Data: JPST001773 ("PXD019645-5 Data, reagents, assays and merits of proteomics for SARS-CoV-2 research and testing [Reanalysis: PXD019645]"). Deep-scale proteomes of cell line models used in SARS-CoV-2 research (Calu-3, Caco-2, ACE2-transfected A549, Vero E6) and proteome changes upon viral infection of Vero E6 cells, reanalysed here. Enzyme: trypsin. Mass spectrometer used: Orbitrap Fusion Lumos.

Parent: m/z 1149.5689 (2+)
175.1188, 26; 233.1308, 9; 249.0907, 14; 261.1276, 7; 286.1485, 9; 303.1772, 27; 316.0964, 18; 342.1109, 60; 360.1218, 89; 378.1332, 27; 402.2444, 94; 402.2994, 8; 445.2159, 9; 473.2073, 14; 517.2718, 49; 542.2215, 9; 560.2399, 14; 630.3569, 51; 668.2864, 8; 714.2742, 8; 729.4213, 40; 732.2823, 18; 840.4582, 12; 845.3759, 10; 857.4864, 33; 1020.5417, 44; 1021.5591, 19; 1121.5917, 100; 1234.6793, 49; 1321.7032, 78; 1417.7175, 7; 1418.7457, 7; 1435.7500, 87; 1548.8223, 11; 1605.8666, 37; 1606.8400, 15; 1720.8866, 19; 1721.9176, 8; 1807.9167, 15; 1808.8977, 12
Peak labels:
mz,ion
175.1188,y1 +R
303.1772,y2 +Q
402.2444,y3 +V
517.2718,y4 +D
630.3569,y5 +L
729.4213,y6 +V
857.4864,y7 +Q
1020.5417,y8 +Y
1121.5917,y9 +T
1234.6793,y10 +L
1321.7032,y11 +S
1435.7500,y12 +N
1548.8223,y13 +L
1605.8666,y14 +G
1720.8866,y15 +D
1807.9167,y16 +S
378.1332,b3 +ETM(ox)
286.1485,y2-NH3
840.4582,y7-NH3
360.1218,b3-H2O
473.2073,b4-H2O
560.2399,b5-H2O
732.2823,b7-H2O
845.3759,b8-H2O
233.1308,int M(ox)L-CO
249.0907,int TM(ox)
261.1276,int M(ox)L
First choice: ETM(ox)LSDGLNSLTYQVLDVQR (99%)
Mods: oxidation on M3
Monoisotopic mass: 2297.1209 Da
Intensity explained: 84%
Backbone bonds with an ion: 17 of 19
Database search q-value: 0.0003
Residues the ladder does not order: E1-M3